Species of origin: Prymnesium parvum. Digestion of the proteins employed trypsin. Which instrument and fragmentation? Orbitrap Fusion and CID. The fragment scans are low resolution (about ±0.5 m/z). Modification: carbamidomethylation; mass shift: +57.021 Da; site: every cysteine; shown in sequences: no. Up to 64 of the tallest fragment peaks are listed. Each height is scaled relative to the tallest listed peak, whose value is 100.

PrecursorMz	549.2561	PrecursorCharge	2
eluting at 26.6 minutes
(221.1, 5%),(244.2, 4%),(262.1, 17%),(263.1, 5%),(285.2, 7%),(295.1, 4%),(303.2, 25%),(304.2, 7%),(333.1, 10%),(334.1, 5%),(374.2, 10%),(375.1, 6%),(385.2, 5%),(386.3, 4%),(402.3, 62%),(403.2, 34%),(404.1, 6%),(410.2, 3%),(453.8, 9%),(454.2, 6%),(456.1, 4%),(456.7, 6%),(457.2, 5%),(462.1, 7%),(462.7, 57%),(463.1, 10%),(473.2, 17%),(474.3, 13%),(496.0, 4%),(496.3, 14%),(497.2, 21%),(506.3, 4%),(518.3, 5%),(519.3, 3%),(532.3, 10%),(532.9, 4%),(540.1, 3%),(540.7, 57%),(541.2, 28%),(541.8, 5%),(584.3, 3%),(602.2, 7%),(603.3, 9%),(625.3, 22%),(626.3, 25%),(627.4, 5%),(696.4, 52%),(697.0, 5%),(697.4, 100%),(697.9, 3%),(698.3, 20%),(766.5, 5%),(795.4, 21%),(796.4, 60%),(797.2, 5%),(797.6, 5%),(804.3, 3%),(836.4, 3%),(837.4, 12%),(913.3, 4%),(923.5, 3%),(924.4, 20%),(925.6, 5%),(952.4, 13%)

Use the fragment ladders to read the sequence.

At charge 2+, a precursor m/z of 549.2561 gives a neutral mass of 1096.498 Da.

For the y series, read from the C-terminus and start from water plus a proton (19.018):
y2 262.1: +243.1 = a gap, perhaps D + K/Q, or E + N, or G + W, or R + S
y3 333.1: +71.0 = A
y4 496.3: +163.2 = Y
y5 625.3: +129.0 = E
y6 696.4: +71.1 = A
y7 795.4: +99.0 = V
y8 923.5: +128.1 = K/Q
From the last y ion to the whole peptide (MH+): 174.0 = tentatively S + S

b ions, from the N-terminus, starting at a proton (1.007):
b ion 303.2: +302.2 = residues not identified by this step
b ion 402.3: +99.1 = V
b ion 473.2: +70.9 = A
b ion 836.4: +363.2 = residues not identified by this step
From the last b ion to the whole peptide (MH+ - H2O): 243.1 = a gap, perhaps D + K/Q, or E + N, or G + W, or R + S

Partial sequence: <gap 174.0>(K/Q)VAEYA<gap 243.1>.

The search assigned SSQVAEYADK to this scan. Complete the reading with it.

174.0: SS, 174.064 by calculation
243.1: DK, 243.122 by calculation
Calculated mass 1096.504 Da; observed 1096.498 Da.

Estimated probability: 0.99
Peak labels:
| m/z | ion |
|---|---|
| 262.1 | y2 +DK |
| 333.1 | y3 +A |
| 496.3 | y4 +Y |
| 625.3 | y5 +E |
| 696.4 | y6 +A |
| 795.4 | y7 +V |
| 923.5 | y8 +Q |
| 303.2 | b3 +SSQ |
| 402.3 | b4 +V |
| 473.2 | b5 +A |
| 836.4 | b8 +EYA |
| 244.2 | y2-18 |
| 285.2 | b3-18 |
| 385.2 | b4-17 |
| 584.3 | b6-18 |
| 374.2 | a4 |
| 540.7 | precursor-18^2+ |